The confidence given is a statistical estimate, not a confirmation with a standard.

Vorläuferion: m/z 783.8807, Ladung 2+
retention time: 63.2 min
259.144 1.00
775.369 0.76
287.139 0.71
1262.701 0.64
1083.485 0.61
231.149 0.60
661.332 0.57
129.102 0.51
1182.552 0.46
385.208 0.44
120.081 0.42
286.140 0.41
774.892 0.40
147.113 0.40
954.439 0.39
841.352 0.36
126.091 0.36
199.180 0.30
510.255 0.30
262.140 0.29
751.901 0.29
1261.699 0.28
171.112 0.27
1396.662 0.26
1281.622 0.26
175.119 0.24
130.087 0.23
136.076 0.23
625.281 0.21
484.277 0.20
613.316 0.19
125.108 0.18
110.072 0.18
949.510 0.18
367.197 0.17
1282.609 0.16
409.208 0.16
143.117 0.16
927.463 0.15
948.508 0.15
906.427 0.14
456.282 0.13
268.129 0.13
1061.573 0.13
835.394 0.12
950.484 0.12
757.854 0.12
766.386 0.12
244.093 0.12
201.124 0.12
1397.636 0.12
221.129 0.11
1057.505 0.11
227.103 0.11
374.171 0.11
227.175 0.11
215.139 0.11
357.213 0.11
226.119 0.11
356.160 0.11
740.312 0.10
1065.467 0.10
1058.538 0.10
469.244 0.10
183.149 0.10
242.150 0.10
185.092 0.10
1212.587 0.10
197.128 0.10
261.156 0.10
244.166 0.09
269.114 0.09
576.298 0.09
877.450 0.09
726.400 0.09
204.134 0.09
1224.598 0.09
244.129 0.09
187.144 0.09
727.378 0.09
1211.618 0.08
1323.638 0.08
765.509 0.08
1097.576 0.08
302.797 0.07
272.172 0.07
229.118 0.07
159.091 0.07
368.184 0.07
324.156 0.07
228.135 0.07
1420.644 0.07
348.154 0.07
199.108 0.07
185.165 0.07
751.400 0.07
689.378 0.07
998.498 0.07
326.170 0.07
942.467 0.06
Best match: (ac)-KDVVELTDDTFDK [good]
Monoisotopic mass: 1565.7461 Da
Cleavages seen: 12 of 12
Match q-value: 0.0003
Protein match: Protein disulfide-isomerase A6 (Pdia6, Q922R8)
Protein positions: 160-172
Explained peaks:
prec-NH3 2+ 775.37
y9 1083.49
y1-H2O 129.10
y10 1182.55
b3 385.21
immonium F 120.08
b2 286.14
y1 147.11
y8 954.44
y7 841.35
y4 510.26
y2 262.14
b1 171.11
y12 1396.66
y11 1281.62
y1-NH3 130.09
y5 625.28
b4 484.28
b5 613.32
b3-H2O 367.20
y3 409.21
a1 143.12
a4 456.28
b2-H2O 268.13
int. VE-CO 201.12
b9 1057.51
int. LT 215.14
a3 357.21
y6 740.31
y9-H2O 1065.47
int. LT-H2O 197.13
b2-NH3 269.11
b6 726.40
y2-H2O 244.13
int. LT-CO 187.14
int. VE 229.12
b3-NH3 368.18
b12 1420.64
b8 942.47

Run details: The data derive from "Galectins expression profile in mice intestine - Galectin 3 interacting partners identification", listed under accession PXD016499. Species: Mus musculus. Recorded for this sample: strain: C57BL/6; material: jejunum enterocytes. The proteins had been digested by trypsin. Ion dissociation was performed by HCD.